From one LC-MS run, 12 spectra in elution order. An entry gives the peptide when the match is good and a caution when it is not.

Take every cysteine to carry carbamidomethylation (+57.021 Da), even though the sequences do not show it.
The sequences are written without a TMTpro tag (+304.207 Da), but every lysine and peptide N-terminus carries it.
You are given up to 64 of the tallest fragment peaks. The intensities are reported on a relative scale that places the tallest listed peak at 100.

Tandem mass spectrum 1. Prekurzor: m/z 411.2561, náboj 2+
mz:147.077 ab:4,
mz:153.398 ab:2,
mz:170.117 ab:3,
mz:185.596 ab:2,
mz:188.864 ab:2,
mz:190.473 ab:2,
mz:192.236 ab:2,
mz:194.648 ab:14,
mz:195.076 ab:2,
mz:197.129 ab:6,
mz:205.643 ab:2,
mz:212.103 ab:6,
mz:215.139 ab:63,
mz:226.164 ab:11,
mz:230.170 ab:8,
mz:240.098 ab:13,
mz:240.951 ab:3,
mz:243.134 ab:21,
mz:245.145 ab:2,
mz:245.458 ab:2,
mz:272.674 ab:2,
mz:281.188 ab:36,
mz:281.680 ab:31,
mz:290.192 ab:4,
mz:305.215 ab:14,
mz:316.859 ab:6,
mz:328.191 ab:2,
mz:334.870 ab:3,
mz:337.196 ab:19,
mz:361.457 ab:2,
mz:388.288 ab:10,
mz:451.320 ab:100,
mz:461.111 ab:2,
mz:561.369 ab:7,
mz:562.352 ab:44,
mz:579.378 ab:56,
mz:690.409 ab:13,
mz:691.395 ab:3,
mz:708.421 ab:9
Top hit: not identified

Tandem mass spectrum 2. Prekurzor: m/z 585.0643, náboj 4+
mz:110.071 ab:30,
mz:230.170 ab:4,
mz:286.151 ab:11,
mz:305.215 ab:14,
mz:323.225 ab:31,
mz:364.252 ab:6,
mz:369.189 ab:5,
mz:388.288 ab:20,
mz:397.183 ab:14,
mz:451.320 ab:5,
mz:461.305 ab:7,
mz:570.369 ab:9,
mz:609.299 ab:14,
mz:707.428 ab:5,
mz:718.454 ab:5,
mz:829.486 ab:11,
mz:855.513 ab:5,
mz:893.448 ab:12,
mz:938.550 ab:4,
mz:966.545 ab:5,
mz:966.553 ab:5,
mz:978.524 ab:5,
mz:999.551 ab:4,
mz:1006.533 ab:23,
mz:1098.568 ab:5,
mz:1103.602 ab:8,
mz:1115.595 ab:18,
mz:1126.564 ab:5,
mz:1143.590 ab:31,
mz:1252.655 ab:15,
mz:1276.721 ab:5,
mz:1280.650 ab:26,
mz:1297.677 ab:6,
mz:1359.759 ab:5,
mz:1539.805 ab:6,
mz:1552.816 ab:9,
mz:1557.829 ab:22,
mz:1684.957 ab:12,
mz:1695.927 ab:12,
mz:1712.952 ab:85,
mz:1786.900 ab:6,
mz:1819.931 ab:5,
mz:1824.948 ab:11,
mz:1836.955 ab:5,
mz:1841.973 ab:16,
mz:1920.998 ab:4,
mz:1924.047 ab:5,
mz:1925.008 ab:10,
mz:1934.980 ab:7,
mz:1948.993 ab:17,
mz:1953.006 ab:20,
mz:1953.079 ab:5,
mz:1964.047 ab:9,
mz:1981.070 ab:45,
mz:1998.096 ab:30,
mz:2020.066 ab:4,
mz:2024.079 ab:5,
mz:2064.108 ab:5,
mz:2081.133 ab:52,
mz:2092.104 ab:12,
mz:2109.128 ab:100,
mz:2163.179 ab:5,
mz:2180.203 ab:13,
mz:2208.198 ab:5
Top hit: unassigned

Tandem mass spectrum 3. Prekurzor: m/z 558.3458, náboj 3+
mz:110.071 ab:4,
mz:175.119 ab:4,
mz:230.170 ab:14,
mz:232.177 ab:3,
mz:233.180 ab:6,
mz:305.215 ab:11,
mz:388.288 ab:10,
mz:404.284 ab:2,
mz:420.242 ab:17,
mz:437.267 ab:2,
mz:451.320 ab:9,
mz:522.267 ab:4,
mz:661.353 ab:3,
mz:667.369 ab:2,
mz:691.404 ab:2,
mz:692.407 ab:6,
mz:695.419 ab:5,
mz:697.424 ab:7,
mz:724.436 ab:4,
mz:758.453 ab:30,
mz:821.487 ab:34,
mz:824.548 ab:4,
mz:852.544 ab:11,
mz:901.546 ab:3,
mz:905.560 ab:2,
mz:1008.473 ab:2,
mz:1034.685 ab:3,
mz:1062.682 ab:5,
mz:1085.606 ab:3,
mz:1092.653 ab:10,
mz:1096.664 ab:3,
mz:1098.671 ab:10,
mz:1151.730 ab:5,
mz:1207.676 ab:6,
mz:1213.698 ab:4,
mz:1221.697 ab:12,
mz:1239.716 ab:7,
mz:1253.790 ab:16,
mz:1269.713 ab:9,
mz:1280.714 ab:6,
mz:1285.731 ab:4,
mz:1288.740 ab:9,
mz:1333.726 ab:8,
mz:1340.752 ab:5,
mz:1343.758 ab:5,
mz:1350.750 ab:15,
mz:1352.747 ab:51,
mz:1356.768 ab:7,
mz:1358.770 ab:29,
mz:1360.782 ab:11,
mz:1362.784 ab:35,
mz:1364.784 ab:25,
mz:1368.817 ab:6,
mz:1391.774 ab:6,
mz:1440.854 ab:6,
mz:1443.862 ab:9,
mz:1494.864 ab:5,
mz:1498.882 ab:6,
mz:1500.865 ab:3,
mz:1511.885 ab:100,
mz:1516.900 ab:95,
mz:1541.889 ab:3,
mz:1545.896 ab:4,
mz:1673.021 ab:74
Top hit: unidentified

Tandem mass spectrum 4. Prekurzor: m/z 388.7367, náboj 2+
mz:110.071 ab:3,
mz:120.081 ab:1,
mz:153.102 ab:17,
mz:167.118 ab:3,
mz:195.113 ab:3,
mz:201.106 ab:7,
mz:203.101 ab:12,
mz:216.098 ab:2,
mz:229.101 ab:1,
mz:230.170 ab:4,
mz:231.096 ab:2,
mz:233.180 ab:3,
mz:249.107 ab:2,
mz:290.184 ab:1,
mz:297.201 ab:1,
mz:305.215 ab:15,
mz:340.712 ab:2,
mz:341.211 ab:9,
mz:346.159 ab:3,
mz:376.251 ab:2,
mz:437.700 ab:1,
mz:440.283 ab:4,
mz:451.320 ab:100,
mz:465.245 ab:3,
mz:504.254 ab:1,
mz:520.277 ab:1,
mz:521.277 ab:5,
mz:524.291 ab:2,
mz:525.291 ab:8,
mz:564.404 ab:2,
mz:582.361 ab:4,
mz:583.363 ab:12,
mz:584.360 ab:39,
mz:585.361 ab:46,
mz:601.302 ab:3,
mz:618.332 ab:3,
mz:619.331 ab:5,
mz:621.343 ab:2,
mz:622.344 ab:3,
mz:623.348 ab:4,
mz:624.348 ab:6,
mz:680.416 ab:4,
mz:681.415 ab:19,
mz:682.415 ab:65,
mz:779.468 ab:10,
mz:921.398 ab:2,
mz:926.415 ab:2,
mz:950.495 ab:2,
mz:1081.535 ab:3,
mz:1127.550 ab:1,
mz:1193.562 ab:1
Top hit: unidentified

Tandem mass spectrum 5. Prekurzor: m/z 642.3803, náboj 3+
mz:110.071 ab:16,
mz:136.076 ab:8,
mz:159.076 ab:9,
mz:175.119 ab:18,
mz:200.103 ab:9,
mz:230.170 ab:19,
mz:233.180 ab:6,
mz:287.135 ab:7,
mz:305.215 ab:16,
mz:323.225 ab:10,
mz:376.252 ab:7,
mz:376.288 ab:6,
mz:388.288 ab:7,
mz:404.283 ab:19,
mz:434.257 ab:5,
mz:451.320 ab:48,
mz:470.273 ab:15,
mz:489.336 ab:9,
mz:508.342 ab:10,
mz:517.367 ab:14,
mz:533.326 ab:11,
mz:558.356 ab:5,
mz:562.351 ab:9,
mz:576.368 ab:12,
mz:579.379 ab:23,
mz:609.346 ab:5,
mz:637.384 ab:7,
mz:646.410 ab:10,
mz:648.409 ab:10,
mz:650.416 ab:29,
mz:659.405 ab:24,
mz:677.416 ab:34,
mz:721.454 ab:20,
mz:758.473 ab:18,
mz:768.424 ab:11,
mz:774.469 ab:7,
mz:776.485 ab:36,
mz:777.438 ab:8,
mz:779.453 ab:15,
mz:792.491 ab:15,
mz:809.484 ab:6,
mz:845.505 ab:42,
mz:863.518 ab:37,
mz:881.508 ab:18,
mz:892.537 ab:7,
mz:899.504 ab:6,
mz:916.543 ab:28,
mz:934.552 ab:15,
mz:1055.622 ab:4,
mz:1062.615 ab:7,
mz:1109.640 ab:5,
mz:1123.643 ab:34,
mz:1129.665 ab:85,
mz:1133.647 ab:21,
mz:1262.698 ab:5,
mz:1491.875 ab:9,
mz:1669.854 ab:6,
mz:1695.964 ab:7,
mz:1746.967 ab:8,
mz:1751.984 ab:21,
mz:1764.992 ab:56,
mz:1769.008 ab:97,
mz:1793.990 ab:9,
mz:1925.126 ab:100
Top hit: ALSTVSAQAAAAQK - confident
Modified residues: only the fixed ones
Monoisotopic mass: 1924.1239 Da
Precursor error: -2.5 ppm
Explained peaks: 287.135 -> int(SAQ) | 305.215 -> cleaved tag | 376.252 -> b1 | 451.320 -> y1 | 489.336 -> b2 | 558.356 -> b3-H2O | 562.351 -> y2-NH3 | 576.368 -> b3 | 579.379 -> y2 | 650.416 -> y3 | 659.405 -> b4-H2O | 677.416 -> b4 | 721.454 -> y4 | 758.473 -> b5-H2O | 776.485 -> b5 | 792.491 -> y5 | 845.505 -> b6-H2O | 863.518 -> b6 | 916.543 -> b7-H2O | 934.552 -> b7 | 1062.615 -> b8 | 1133.647 -> b9 | 1925.126 -> p

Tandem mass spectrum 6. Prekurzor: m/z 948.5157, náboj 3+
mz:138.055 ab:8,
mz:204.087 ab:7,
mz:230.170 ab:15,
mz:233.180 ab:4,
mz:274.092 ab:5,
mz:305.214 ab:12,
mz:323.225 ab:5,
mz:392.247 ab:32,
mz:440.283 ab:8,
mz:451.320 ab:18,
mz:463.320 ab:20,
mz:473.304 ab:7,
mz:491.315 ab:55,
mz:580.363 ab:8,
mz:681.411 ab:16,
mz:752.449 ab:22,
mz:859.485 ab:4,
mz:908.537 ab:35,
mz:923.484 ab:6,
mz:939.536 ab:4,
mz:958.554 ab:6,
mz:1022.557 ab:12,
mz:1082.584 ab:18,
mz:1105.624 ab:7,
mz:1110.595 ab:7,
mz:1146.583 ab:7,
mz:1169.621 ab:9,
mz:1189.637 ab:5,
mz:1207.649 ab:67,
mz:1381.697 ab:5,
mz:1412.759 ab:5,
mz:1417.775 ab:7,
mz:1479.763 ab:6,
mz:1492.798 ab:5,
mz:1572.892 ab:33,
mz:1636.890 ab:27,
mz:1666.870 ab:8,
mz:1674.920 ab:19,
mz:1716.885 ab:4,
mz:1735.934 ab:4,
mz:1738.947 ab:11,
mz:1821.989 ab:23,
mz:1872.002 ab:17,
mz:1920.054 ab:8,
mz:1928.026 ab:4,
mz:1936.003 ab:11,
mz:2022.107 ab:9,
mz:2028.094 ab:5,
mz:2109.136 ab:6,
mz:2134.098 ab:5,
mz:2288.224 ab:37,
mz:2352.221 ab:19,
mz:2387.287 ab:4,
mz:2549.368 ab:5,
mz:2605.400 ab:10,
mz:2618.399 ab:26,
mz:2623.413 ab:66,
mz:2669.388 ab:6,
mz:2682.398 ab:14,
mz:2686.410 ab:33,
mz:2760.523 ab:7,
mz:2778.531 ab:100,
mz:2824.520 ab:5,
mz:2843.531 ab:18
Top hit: not identified

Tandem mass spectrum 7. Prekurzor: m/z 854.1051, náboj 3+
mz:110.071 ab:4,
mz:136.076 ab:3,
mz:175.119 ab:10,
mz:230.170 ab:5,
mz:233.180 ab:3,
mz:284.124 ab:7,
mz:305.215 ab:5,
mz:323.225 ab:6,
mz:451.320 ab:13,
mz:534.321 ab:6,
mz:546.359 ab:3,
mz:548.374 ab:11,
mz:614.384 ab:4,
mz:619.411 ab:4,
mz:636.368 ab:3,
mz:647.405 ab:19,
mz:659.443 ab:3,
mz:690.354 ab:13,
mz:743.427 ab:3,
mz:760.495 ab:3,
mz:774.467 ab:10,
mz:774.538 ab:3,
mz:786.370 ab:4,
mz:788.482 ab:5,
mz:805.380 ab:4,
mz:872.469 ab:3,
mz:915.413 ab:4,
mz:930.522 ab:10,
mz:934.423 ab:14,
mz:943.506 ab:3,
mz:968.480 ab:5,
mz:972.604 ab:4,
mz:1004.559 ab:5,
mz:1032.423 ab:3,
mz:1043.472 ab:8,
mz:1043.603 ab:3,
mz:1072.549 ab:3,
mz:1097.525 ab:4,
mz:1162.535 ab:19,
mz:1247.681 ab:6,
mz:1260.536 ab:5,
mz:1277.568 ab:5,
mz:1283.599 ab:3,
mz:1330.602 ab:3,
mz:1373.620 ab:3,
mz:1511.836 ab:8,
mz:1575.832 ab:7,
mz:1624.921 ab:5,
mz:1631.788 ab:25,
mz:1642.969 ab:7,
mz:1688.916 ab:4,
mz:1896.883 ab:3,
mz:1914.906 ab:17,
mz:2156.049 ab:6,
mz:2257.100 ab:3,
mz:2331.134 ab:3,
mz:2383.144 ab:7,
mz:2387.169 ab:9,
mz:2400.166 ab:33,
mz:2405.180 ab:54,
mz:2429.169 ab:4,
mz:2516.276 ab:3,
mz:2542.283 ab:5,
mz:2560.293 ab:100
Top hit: not identified

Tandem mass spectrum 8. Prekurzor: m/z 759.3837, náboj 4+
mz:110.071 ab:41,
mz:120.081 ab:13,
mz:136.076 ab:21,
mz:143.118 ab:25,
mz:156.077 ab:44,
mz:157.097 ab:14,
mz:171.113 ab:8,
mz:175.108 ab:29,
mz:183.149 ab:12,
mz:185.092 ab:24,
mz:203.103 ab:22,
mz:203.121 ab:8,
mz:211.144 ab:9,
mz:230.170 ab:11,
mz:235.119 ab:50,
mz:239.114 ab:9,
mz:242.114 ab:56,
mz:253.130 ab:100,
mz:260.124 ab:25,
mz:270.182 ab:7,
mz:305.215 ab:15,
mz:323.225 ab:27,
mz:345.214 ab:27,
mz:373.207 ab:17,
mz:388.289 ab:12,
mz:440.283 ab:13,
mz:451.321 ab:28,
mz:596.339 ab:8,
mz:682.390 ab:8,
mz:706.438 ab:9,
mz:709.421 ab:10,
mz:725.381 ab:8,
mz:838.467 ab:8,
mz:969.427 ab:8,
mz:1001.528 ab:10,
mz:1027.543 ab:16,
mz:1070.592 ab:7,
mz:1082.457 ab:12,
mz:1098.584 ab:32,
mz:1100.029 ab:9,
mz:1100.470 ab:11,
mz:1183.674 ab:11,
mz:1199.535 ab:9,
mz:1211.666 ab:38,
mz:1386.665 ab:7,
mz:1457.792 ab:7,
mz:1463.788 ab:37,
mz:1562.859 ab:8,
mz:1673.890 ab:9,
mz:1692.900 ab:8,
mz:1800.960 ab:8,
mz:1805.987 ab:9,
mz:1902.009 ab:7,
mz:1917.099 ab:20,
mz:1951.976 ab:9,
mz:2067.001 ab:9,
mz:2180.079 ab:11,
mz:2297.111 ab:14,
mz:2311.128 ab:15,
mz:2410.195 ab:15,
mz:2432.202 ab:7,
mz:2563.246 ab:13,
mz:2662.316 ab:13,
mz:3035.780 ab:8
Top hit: not identified

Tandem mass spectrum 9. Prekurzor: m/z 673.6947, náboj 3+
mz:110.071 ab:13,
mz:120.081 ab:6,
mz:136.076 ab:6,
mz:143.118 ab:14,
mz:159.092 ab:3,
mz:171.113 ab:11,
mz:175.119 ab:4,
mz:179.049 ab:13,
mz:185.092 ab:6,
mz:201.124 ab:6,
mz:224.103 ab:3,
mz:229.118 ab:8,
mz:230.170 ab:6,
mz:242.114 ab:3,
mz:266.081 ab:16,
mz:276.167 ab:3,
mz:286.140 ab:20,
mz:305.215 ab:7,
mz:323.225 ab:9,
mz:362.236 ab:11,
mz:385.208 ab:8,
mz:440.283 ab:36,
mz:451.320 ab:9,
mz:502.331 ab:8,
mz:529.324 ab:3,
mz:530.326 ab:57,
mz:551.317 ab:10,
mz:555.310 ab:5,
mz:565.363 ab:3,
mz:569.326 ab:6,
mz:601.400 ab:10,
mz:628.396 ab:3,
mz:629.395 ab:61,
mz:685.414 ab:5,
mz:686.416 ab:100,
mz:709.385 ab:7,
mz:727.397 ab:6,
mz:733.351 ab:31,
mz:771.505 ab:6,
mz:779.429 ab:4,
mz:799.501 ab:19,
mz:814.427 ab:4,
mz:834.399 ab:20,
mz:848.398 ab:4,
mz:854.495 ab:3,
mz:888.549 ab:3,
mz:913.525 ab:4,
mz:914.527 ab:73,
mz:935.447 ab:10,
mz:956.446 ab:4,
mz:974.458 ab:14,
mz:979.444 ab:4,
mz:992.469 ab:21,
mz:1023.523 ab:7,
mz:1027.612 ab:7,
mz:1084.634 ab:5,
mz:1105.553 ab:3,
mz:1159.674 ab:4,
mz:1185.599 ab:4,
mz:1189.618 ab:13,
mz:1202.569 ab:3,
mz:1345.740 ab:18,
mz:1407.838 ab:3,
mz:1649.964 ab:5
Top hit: unassigned

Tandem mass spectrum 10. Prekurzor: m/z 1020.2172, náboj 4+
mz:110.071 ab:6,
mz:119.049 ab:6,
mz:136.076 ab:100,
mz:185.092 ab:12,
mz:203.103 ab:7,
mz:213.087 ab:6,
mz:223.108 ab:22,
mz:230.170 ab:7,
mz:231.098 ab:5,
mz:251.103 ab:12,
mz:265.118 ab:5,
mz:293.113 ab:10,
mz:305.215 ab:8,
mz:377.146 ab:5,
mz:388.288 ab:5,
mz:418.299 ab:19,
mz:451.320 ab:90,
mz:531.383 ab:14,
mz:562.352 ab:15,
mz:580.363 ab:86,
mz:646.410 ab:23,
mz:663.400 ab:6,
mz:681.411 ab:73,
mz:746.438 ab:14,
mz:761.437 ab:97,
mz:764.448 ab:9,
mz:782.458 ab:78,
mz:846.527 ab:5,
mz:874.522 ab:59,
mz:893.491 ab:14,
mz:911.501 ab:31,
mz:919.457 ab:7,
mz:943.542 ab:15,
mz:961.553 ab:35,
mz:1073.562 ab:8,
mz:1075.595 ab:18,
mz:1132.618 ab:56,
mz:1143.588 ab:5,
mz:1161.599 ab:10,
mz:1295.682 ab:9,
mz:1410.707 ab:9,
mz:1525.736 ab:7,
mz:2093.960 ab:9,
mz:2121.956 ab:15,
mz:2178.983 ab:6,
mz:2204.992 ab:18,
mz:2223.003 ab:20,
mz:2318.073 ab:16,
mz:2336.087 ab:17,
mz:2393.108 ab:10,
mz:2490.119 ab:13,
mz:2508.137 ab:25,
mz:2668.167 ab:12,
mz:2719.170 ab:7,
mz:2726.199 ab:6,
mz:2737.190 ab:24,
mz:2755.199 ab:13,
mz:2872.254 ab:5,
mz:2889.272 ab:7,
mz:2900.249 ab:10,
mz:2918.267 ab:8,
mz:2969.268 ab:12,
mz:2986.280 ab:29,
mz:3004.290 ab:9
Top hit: unassigned

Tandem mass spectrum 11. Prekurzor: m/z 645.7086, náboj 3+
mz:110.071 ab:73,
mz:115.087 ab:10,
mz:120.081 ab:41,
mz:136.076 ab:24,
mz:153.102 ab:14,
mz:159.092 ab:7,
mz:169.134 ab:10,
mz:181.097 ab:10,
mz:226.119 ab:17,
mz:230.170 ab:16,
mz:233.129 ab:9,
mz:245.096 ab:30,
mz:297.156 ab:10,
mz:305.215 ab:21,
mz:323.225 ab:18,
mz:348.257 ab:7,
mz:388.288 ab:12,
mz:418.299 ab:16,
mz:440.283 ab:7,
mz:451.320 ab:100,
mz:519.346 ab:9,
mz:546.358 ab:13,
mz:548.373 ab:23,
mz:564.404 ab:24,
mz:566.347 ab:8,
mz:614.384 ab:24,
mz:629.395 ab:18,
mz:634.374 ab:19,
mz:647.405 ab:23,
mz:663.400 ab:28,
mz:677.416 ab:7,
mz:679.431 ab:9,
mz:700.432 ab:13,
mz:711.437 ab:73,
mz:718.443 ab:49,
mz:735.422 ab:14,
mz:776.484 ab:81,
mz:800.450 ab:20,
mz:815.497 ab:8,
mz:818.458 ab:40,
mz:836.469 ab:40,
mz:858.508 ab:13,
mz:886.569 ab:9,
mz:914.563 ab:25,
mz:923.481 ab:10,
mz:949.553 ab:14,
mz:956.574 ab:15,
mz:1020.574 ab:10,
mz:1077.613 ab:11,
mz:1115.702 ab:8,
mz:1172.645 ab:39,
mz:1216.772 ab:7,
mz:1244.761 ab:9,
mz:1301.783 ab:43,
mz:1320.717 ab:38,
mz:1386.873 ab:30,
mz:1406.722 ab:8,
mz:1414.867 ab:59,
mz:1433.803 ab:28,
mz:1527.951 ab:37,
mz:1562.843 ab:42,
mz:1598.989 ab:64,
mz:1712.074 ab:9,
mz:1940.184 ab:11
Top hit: TLDTTLQFPYK - confident
Modified residues: only the fixed ones
Monoisotopic mass: 1934.1010 Da
Precursor error: +1.5 ppm
Explained peaks: 120.081 -> immonium F | 136.076 -> immonium Y | 305.215 -> cleaved tag | 451.320 -> y1 | 519.346 -> b2 | 614.384 -> y2 | 634.374 -> b3 | 711.437 -> y3 | 735.422 -> b4 | 818.458 -> b5-H2O | 836.469 -> b5 | 858.508 -> y4 | 949.553 -> b6 | 1077.613 -> b7
Probably co-isolated: LQTAPVPM(+15.99)PDLK, 3+, precursor 645.38. Ions: 546.358 -> b2 | 564.404 -> y2 | 647.405 -> b3 | 679.431 -> y3 | 718.443 -> b4 | 776.484 -> y4 | 815.497 -> b5 | 914.563 -> b6 | 1020.574 -> y6

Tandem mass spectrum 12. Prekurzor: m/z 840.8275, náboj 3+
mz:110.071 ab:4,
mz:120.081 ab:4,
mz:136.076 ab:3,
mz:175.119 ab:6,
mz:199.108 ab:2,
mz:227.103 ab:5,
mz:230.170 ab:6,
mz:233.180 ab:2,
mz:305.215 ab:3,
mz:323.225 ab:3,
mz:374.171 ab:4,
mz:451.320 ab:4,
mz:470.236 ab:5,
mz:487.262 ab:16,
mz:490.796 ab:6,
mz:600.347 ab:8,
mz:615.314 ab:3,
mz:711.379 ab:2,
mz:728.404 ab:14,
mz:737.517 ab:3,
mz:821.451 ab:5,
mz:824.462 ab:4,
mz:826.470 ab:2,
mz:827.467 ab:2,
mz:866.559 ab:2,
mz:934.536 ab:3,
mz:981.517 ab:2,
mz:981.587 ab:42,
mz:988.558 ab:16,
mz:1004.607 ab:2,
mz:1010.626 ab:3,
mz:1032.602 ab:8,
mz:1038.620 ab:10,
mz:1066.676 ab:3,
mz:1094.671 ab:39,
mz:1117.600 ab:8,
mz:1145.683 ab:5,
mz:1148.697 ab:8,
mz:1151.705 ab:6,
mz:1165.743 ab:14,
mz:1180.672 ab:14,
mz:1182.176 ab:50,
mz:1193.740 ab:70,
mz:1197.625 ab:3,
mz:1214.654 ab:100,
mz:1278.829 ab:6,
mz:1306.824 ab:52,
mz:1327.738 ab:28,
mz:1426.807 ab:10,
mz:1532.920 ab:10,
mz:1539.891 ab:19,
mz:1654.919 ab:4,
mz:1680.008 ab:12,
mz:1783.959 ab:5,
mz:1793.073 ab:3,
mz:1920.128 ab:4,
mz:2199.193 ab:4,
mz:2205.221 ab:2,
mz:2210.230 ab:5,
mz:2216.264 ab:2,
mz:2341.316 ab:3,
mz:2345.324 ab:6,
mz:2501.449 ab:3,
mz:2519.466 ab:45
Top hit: not identified

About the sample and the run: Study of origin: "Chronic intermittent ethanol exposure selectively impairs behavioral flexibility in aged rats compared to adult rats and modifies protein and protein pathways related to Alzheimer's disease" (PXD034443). Source species: Rattus norvegicus. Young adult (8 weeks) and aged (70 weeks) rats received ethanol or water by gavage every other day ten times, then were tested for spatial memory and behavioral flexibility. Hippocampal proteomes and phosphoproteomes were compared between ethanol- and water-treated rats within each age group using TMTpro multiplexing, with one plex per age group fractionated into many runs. Hippocampus homogenized in 8 M urea/HEPES by sonication, reduced with TCEP, alkylated with iodoacetamide, trypsin digested; TMTpro labelled, fractionated, phosphopeptides enriched for phospho runs; analysed on Q Exactive HF. The protease here was trypsin. For these measurements the instrument was Q Exactive HF.